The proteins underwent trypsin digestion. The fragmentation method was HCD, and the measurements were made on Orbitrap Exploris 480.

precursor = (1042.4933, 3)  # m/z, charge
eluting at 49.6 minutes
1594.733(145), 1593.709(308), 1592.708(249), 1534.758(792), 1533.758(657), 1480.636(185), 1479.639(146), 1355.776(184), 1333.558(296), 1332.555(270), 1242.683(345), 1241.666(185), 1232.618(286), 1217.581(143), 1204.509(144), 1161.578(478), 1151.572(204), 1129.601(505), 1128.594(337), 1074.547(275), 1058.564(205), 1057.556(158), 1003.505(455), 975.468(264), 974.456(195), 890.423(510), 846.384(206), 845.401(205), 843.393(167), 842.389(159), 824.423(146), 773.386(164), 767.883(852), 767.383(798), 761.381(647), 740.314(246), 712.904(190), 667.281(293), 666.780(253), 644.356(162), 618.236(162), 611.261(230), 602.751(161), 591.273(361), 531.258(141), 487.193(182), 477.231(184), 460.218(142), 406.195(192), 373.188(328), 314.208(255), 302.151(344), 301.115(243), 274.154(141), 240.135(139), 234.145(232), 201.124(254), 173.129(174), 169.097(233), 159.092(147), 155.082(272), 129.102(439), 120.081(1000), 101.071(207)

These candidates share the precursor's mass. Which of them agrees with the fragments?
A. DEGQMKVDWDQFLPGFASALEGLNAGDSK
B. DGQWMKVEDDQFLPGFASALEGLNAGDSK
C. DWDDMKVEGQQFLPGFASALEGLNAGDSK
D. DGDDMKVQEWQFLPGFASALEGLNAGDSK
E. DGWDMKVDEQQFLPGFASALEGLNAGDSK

The peptide is DGQWMKVEDDQFLPGFASALEGLNAGDSK (B). Matched b and y ions: 19 for A, 23 for B, 19 for C, 19 for D and 19 for E.

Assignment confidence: very high, 99%
Peak identities:
120.081	F immonium
767.883	y16^2+ M+1
767.383	y16^2+
1534.758	y16 M+1
1533.758	y16
761.381	y8
890.423	y9
1161.578	y12
1003.505	y10
129.102	y1-H2O
591.273	y6
302.151	internal PGF
373.188	internal PGFA
1593.709	b13 M+1
1333.558	b11 M+1
667.281	b11^2+ M+1
1232.618	y13
1074.547	y11
155.082	internal PG
1332.555	b11
666.780	b11^2+
1592.708	b13
740.314	b12^2+
301.115	b3
234.145	y2
101.071	Q immonium
845.401	b7
406.195	y4
1480.636	b12 M+1
477.231	y5
487.193	b4
618.236	b5
602.751	b10^2+
159.092	W immonium
1479.639	b12
1204.509	b10
460.218	internal PGFAS
531.258	internal PGFASA